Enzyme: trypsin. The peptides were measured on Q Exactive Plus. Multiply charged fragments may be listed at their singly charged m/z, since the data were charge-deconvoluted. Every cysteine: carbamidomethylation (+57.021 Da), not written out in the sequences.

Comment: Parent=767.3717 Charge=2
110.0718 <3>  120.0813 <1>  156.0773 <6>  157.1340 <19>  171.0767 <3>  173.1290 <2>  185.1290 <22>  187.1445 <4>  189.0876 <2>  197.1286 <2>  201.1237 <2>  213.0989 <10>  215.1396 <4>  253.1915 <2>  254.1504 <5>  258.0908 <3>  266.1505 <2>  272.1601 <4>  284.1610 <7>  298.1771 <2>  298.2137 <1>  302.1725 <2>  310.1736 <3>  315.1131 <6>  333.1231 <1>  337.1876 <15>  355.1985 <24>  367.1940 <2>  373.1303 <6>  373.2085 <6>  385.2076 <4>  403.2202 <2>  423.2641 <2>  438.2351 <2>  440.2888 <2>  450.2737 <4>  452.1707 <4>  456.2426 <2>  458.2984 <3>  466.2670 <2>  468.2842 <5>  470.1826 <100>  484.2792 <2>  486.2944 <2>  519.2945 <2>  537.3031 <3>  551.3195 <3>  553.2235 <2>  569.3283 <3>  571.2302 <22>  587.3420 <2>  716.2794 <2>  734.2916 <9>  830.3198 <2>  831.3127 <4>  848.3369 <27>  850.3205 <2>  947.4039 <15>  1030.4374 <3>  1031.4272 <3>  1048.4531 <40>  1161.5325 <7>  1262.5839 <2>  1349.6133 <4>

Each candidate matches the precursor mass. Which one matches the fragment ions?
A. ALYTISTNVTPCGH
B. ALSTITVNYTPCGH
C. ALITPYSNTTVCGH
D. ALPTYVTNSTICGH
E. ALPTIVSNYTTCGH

Answer B: ALSTITVNYTPCGH. Ion matches (b and y): 7 for A, 17 for B, 6 for C, 5 for D and 6 for E.

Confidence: 99%
What each peak is:
156.0773 y1
213.0989 y2
373.1303 y3
470.1826 y4
571.2302 y5
734.2916 y6
848.3369 y7
947.4039 y8
1048.4531 y9
1161.5325 y10
1262.5839 y11
1349.6133 y12
185.1290 b2
272.1601 b3
373.2085 b4
486.2944 b5
587.3420 b6
452.1707 y4-H2O
553.2235 y5-H2O
716.2794 y6-H2O
830.3198 y7-H2O
831.3127 y7-NH3
1030.4374 y9-H2O
1031.4272 y9-NH3
254.1504 b3-H2O
355.1985 b4-H2O
468.2842 b5-H2O
569.3283 b6-H2O
157.1340 a2
458.2984 a5
171.0767 internal ST-H2O
173.1290 internal LS-CO
187.1445 internal TI-CO
189.0876 internal ST
197.1286 internal TI-H2O
201.1237 internal LS
215.1396 internal TI
258.0908 internal PC
284.1610 internal LST-H2O
302.1725 internal LST
315.1131 internal PCG
403.2202 internal STIT
110.0718 imm H